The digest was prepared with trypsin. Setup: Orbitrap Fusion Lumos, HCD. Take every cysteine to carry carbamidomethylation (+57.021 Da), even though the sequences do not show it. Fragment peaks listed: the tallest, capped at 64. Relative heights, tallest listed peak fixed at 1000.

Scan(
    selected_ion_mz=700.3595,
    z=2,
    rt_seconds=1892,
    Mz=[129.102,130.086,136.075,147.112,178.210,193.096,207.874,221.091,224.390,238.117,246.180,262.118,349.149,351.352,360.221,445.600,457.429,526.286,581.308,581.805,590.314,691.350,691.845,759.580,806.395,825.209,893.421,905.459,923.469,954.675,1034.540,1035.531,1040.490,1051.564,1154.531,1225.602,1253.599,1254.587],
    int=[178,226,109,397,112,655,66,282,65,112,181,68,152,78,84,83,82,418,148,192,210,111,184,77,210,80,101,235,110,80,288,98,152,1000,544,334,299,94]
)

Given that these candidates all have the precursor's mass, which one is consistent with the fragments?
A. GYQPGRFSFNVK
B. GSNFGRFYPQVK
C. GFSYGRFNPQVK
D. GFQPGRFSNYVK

A, GYQPGRFSFNVK. Matched b and y ions by option: 13 for A, 4 for B, 4 for C and 4 for D.

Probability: 0.99
Peak annotations: y1-H2O = 129.10; y1-NH3 = 130.09; imm Y = 136.08; y1 = 147.11; a2 = 193.10; b2 = 221.09; y2 = 246.18; FN internal = 262.12; b3 = 349.15; y3 = 360.22; y9^2 = 526.29; y10-H2O^2 = 581.31; y10-NH3^2 = 581.81; y10^2 = 590.31; p-H2O^2 = 691.35; p-NH3^2 = 691.85; b7 = 806.40; b8 = 893.42; y9-NH3 = 1034.54; b9 = 1040.49; y9 = 1051.56; b10 = 1154.53; a11 = 1225.60; b11 = 1253.60